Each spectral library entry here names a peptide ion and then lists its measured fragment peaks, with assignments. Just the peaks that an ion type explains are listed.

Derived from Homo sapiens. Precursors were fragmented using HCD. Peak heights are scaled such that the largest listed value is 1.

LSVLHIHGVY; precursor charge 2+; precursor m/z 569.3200
110.072 | 0.42 <imm H>
129.102 | 0.40 <internal-GV-CO>
136.075 | 0.32 <imm Y>
157.097 | 0.11 <internal-GV>
159.112 | 0.09 <internal-SV-CO>
173.129 | 0.44 <a_2+>
182.081 | 0.57 <y_1+>
183.113 | 0.12 <b_2-H2O+>
187.107 | 0.09 <internal-SV>
195.087 | 0.13 <internal-HG>
201.123 | 0.57 <b_2+>
251.150 | 0.22 <internal-LH>
281.149 | 0.07 <y_2+>
282.180 | 0.66 <b_3-H2O+>
294.155 | 0.12 <internal-HGV>
300.192 | 0.11 <b_3+>
407.240 | 0.10 <internal-IHGV>
419.732 | 0.08 <y_7++>
420.246 | 0.11 <b_8-H2O++>
429.253 | 1.00 <b_8++>
469.267 | 0.11 <y_8++>
475.228 | 0.72 <y_4+>
478.787 | 0.20 <b_9++>
512.783 | 0.31 <y_9++>
522.342 | 0.09 <a_5+>
550.335 | 0.38 <b_5+>
588.314 | 0.23 <y_5+>
663.423 | 0.19 <b_6+>
725.371 | 0.57 <y_6+>
800.474 | 0.08 <b_7+>
838.454 | 0.49 <y_7+>
857.497 | 0.46 <b_8+>
937.525 | 0.12 <y_8+>
956.564 | 0.12 <b_9+>
1024.553 | 0.26 <y_9+>
ID confidence: very likely

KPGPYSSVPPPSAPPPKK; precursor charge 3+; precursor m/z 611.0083
129.102 | 0.28 <y_1-H2O+>
136.076 | 0.15 <imm Y>
147.113 | 0.14 <y_1+>
226.155 | 0.14 <b_2+>
256.129 | 0.15 <internal-PSA>
323.208 | 0.09 <internal-PPK>
372.260 | 0.05 <y_3+>
411.246 | 0.13 <y_8++>
450.237 | 0.11 <internal-PPPSA>
457.241 | 0.12 <b_9++>
459.774 | 0.58 <y_9++>
469.313 | 0.13 <y_4+>
499.295 | 0.10 <y_10-H2O++>
508.300 | 0.90 <y_10++>
566.366 | 0.51 <y_5+>
699.345 | 0.10 <b_7-H2O+>
717.354 | 0.18 <b_7+>
724.436 | 0.14 <y_7+>
788.429 | 0.21 <a_8+>
798.408 | 0.22 <b_8-H2O+>
816.423 | 1.00 <b_8+>
821.486 | 0.61 <y_8+>
918.539 | 0.44 <y_9+>
ID confidence: near certain

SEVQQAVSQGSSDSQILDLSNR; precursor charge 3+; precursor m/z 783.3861
175.120 | 0.11 <y_1+>
189.088 | 0.07 <a_2+>
216.099 | 0.17 <internal-SQ>
217.082 | 0.26 <b_2+>
228.135 | 0.10 <internal-VQ>
242.151 | 0.08 <internal-QI>
257.126 | 0.08 <internal-QQ>
258.146 | 0.06 <internal-AVS>
289.162 | 0.10 <y_2+>
316.151 | 0.14 <b_3+>
376.194 | 0.31 <y_3+>
444.211 | 0.10 <b_4+>
489.279 | 0.48 <y_4+>
572.270 | 0.10 <b_5+>
604.307 | 0.64 <y_5+>
626.282 | 0.09 <b_6-NH3+>
643.308 | 0.26 <b_6+>
717.390 | 1.00 <y_6+>
724.366 | 0.09 <b_7-H2O+>
742.376 | 0.27 <b_7+>
830.477 | 0.45 <y_7+>
958.535 | 0.13 <y_8+>
1045.573 | 0.17 <y_9+>
1160.595 | 0.13 <y_10+>
1334.669 | 0.06 <y_12+>
1391.673 | 0.17 <y_13+>
ID confidence: near certain

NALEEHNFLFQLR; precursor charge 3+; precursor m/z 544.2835
110.072 | 0.24 <imm H>
120.081 | 0.30 <imm F>
158.093 | 0.71 <a_2+>
175.119 | 0.19 <y_1+>
186.087 | 0.32 <b_2+>
215.139 | 0.13 <internal-LE-CO>
243.134 | 0.11 <internal-LE>
249.098 | 0.07 <internal-EH-H2O>
252.109 | 0.06 <internal-HN>
267.109 | 0.09 <internal-EH>
271.176 | 0.05 <a_3+>
288.203 | 0.17 <y_2+>
299.171 | 0.11 <b_3+>
378.141 | 0.08 <internal-EEH-H2O>
381.153 | 0.07 <internal-EHN>
396.151 | 0.06 <internal-EEH>
416.262 | 0.29 <y_3+>
537.796 | 0.32 <y_8++>
563.331 | 1.00 <y_4+>
593.317 | 0.08 <y_9-H2O++>
602.316 | 0.11 <y_9++>
657.834 | 0.28 <y_10-H2O++>
666.836 | 0.25 <y_10++>
676.414 | 0.43 <y_5+>
723.382 | 0.46 <y_11++>
723.882 | 0.50 <y_11++ isotope>
758.904 | 0.14 <y_12++>
823.484 | 0.38 <y_6+>
937.527 | 0.48 <y_7+>
1203.627 | 0.06 <y_9+>
1204.632 | 0.06 <y_9+ isotope>
ID confidence: near certain